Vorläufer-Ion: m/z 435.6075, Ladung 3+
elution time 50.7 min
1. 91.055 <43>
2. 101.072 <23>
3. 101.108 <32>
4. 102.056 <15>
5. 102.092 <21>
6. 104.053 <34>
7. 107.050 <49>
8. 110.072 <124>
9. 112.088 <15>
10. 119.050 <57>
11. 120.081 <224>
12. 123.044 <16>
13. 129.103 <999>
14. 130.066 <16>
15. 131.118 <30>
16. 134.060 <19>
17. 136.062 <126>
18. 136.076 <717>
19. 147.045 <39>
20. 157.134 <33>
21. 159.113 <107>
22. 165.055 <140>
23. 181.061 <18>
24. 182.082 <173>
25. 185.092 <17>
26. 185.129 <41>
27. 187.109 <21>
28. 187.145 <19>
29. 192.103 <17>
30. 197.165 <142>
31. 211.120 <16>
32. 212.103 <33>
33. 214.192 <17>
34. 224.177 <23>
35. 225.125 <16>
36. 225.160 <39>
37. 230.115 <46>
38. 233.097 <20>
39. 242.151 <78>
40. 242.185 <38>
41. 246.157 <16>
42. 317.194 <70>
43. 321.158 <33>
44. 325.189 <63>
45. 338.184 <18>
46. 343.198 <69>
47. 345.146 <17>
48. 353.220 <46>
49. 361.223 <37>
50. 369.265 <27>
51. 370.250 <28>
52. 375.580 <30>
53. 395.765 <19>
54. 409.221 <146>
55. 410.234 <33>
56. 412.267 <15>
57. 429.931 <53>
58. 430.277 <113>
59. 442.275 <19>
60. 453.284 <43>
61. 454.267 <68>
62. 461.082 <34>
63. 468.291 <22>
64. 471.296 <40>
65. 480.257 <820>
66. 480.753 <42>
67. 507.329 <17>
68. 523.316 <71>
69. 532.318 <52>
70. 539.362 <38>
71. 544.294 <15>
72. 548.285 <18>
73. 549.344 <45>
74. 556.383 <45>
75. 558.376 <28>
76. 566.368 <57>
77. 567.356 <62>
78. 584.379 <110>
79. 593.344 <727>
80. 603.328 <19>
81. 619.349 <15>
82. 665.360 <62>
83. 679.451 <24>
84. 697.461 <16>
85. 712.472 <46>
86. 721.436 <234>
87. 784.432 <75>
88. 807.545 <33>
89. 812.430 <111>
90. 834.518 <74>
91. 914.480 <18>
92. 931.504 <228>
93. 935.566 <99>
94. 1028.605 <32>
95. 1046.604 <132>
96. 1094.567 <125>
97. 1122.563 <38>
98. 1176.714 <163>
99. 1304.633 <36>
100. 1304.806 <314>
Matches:
1) KIQTLKLAARY	secure
Theoretical neutral mass: 1303.7976 Da | Matched intensity: 57% | Cleavages seen: 10 of 10 | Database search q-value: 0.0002 | Precursor neutral mass: 1303.801 Da
Peak annotations:
  101.072 imm Q
  101.108 a1
  112.088 imm R-NH3
  136.076 imm Y
  157.134 int(LA-CO)
  182.082 y1
  185.129 int(LA)
  212.103 int(QT-H2O)
  214.192 a2
  224.177 b2-H2O
  225.160 b2-NH3
  230.115 int(QT)
  242.151 int(IQ)
  242.185 b2
  321.158 y2-NH3
  325.189 int(IQT-H2O)
  338.184 y2
  343.198 int(IQT)
  353.220 b3-NH3
  361.223 y6++
  370.250 b3
  409.221 y3
  412.267 int(LAAR)
  429.931 prec-NH3+++
  453.284 b4-H2O
  454.267 b4-NH3
  468.291 y8++
  471.296 b4
  480.257 y4
  523.316 y9-H2O++
  532.318 y9++
  556.383 a5
  566.368 b5-H2O
  567.356 b5-NH3
  584.379 b5
  593.344 y5
  712.472 b6
  721.436 y6
  807.545 b7-H2O
  834.518 y7
  935.566 y8
  1046.604 y9-NH3
  1176.714 y10
  1304.806 prec

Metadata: The sample derives from Homo sapiens. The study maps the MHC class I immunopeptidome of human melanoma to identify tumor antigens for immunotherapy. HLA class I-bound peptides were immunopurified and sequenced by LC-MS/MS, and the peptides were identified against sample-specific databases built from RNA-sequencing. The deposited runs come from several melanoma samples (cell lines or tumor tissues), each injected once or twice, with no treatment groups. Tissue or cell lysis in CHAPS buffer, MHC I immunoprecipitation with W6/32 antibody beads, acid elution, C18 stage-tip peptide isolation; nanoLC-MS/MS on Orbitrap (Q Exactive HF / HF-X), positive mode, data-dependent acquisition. Conditions of this sample: extract: MHC class I immunoprecipitated peptides. Sample preparation did not include digestion with a protease.